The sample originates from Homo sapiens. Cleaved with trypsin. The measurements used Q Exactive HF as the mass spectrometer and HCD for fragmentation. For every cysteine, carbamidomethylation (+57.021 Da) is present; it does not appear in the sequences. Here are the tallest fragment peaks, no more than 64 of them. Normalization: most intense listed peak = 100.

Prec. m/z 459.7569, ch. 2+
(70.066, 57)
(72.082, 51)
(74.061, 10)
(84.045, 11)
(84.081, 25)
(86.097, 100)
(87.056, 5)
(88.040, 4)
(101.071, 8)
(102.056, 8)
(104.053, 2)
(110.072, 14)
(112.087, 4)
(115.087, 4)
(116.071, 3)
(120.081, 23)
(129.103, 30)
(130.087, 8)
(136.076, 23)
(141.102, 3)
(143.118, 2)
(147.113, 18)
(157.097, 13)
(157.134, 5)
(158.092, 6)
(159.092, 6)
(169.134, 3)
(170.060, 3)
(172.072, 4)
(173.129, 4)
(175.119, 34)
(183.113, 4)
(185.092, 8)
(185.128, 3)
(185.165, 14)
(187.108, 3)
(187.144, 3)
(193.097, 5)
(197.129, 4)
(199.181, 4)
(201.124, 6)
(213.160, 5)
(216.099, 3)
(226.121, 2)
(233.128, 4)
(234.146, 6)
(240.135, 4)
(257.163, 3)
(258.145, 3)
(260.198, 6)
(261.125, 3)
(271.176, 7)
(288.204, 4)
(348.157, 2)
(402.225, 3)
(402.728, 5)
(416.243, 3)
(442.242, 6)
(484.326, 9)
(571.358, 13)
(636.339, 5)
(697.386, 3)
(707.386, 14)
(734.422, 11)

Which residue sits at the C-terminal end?
R = arginine.

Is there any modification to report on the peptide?
No, there is none to report.

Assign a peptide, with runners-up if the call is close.
SPYSPVLR, 99%

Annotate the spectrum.
175.119: y1, 288.204: y2, 484.326: y4, 571.358: y5, 734.422: y6, 416.243: y7++, 185.092: b2, 348.157: b3, 158.092: y1-NH3, 271.176: y2-NH3, 157.097: a2, 169.134: int PV-CO, 185.165: int VL-CO, 197.129: int PV, 213.160: int VL, 233.128: int PY-CO, 261.125: int PY, 70.066: imm. P, 72.082: imm. V, 86.097: imm. L/I, 112.087: imm. R-NH3, 136.076: imm. Y